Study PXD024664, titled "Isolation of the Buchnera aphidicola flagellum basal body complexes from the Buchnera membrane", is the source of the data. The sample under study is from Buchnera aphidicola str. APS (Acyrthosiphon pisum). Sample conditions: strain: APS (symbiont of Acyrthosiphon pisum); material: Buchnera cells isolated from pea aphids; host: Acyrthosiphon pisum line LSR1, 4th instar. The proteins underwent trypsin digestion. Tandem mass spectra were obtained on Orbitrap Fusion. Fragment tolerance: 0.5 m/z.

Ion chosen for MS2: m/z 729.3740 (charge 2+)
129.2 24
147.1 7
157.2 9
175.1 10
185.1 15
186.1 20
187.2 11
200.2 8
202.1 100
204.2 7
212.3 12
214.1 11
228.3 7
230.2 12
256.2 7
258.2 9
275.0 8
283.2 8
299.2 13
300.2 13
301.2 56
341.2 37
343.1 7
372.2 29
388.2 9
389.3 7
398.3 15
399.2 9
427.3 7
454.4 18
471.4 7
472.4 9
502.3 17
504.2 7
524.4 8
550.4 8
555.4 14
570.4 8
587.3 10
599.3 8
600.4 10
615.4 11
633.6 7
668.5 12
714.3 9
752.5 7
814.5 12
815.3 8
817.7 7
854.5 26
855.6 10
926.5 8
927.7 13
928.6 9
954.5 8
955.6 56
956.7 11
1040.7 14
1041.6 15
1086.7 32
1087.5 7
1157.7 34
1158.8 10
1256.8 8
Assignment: SNVAMTGEITLHGK
Est. probability: 0.99
Lower-ranked matches: -
Mods: none | Elemental formula: C61H104N18O21S | Theoretical neutral mass: 1456.7344 Da | Precursor mass error: -0.7 ppm | Protein match: Lon protease (lon, P57549) | Protein positions: 699-712 | Observed mass: 1456.733 Da | Order not fixed by the main ion series: S1-N2, G7-E8
Labelled peaks: 129.2 -> y(1)-18 | 147.1 -> y(1) | 185.1 -> b(2)-17 | 186.1 -> y(2)-18 | 202.1 -> b(2) | 204.2 -> y(2) | 283.2 -> b(3)-18 | 301.2 -> b(3) | 341.2 -> y(3) | 372.2 -> b(4) | 454.4 -> y(4) | 555.4 -> y(5) | 570.4 -> y(11)-18(2+) | 587.3 -> b(6)-17 | 668.5 -> y(6) | 854.5 -> y(8) | 855.6 -> y(8)+i | 955.6 -> y(9) | 956.7 -> y(9)+i | 1086.7 -> y(10) | 1087.5 -> y(10)+i | 1157.7 -> y(11) | 1158.8 -> y(11)+i | 1256.8 -> y(12)